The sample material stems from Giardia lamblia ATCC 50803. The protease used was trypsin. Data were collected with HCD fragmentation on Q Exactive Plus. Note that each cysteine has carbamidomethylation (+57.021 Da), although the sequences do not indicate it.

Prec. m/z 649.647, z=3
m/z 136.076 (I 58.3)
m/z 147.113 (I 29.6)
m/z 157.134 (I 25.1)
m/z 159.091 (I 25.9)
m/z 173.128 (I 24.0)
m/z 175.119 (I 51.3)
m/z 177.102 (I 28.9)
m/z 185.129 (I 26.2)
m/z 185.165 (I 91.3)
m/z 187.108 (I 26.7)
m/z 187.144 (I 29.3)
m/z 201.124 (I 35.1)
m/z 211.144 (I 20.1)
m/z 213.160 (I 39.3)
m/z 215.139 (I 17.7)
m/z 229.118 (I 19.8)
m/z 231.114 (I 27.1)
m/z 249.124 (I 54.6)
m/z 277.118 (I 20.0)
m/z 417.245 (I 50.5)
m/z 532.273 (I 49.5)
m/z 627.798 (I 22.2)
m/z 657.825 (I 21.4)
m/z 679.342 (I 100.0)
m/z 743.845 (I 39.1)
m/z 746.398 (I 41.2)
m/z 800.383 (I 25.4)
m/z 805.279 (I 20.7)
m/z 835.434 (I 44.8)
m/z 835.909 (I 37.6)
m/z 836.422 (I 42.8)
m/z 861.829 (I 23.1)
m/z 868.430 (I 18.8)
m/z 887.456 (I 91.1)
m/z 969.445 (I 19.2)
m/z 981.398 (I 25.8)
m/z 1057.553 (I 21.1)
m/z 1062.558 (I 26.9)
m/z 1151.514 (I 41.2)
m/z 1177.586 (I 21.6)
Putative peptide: EFAIGDHN(deam)GGLGVFDIER, 0.98
Modified residues: deamidation on N8
Intensity explained: 48%
Fragment matches: 175.119 y1 | 417.245 y3 | 532.273 y4 | 679.342 y5 | 835.434 y7 | 1062.558 y10 | 1177.586 y11 | 657.825 y12 2+ | 743.845 y14 2+ | 835.909 y16 2+ | 277.118 b2 | 981.398 b10-H2O | 1151.514 b12-H2O | 249.124 a2 | 157.134 int(AI-CO) | 185.129 int(AI) | 201.124 int(DI-CO) | 229.118 int(DI)